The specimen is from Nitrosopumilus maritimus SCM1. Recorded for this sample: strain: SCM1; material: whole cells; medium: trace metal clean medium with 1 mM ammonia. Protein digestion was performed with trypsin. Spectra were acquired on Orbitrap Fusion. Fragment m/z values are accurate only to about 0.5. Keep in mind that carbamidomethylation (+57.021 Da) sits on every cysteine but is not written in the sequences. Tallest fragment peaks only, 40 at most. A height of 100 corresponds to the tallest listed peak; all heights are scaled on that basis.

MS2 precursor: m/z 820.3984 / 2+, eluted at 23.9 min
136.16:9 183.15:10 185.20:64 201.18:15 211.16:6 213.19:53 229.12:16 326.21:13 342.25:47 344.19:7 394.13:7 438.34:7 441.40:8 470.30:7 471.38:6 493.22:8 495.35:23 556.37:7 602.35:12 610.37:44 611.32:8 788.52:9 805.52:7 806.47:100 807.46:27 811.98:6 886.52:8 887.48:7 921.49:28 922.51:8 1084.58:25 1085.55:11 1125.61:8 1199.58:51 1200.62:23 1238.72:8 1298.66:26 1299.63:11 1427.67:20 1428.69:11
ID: LVEVDYDPVN[Deamidated]GYQK
Match confidence: 98%
Molecular formula: C74H110N16O26
Precursor mass error: +2.8 ppm
Matched intensity: 79%
Protein: Sulfurtransferase (Nmar_0441, A9A5D8)
Species: Nitrosopumilus maritimus
Ion assignments: 438.34 (y3), 495.35 (y4), 610.37 (y5), 806.47 (y7), 921.49 (y8), 1084.58 (y9), 1199.58 (y10), 1298.66 (y11), 1427.67 (y12), 213.19 (b2), 342.25 (b3), 441.40 (b4), 556.37 (b5), 185.20 (a2), 136.16 (Y immonium), 611.32 (y5 M+1), 807.46 (y7 M+1), 922.51 (y8 M+1), 1085.55 (y9 M+1), 1200.62 (y10 M+1), 1299.63 (y11 M+1), 1428.69 (y12 M+1)